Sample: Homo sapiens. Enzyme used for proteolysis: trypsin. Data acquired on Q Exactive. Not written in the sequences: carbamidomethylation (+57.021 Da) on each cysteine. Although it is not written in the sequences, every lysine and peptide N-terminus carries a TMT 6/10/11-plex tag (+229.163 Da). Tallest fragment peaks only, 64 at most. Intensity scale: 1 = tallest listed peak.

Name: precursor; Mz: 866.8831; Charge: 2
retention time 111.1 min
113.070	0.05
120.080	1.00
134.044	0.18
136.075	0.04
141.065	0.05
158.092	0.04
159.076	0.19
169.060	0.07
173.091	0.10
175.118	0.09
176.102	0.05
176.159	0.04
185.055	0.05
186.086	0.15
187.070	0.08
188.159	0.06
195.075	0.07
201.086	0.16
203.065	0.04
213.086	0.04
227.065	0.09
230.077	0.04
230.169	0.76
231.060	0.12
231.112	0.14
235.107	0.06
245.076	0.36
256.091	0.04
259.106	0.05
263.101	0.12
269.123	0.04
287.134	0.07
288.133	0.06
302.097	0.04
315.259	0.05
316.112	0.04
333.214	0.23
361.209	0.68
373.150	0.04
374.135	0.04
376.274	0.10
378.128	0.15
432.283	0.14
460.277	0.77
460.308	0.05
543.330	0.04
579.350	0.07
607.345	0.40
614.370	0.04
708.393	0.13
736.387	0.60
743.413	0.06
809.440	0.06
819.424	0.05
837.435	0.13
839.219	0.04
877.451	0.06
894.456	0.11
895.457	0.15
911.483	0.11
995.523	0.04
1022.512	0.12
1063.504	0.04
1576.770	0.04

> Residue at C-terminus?
Aspartate [D].

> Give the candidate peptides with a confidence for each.
  MVFETGQFDDAED [0.99]

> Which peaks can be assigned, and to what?
134.044 (y_1) | 361.209 (b_1) | 460.277 (b_2) | 607.345 (b_3) | 736.387 (b_4) | 837.435 (b_5) | 894.456 (b_6) | 1022.512 (b_7) | 245.076 (y_2-H2O) | 316.112 (y_3-H2O) | 819.424 (b_5-H2O) | 333.214 (a_1) | 432.283 (a_2) | 579.350 (a_3) | 708.393 (a_4) | 809.440 (a_5) | 141.065 (internal TG-H2O) | 158.092 (internal GQ-CO) | 159.076 (internal TG) | 173.091 (internal AE-CO) | 186.086 (internal GQ) | 187.070 (internal DA) | 201.086 (internal AE) | 203.065 (internal DD-CO) | 231.060 (internal DD) | 235.107 (internal FD-CO) | 263.101 (internal FD) | 269.123 (internal TGQ-H2O) | 287.134 (internal TGQ) | 302.097 (internal DDA) | 378.128 (internal FDD) | 120.080 (immonium F) | 230.169 (intact tag)

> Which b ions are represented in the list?
b1, b2, b3, b4, b5, b6 and b7.

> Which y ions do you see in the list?
y1.

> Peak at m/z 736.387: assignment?
m/z 736.387: b_4, the first 4 residues (MVFE), charge 1+.

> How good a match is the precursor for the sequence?
Referenced to the computed m/z of 866.8823, the error is +0.9 ppm.